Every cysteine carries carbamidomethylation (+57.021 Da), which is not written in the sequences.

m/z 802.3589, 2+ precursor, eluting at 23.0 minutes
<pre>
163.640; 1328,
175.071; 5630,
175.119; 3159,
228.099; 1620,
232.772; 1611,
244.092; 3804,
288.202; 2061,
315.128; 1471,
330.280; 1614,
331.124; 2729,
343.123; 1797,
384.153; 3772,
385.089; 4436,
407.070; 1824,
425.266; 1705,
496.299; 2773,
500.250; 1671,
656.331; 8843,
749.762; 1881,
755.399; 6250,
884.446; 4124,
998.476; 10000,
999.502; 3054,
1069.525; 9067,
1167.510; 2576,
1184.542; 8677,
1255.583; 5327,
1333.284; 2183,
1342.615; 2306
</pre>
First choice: SSSSADANEVCAHIR [secure, 99%]
Matched intensity: 75%
Bonds covered: 13 of 14
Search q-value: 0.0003
Measured neutral mass: 1602.703 Da
Stretches of unproven order: none
Labelled peaks: b(2)+ 175.071; y(1)+ 175.119; b(3)-H2O+ 244.092; y(2)+ 288.202; int(ANE) 315.128; b(4)-H2O+ 331.124; y(3)+ 425.266; y(4)+ 496.299; y(5)+ 656.331; y(6)+ 755.399; y(7)+ 884.446; y(8)+ 998.476; y(9)+ 1069.525; y(10)-NH3+ 1167.510; y(10)+ 1184.542; y(11)+ 1255.583; y(12)+ 1342.615

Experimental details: Proteolysis: trypsin. Recorded with HCD fragmentation (instrument: Q Exactive HF).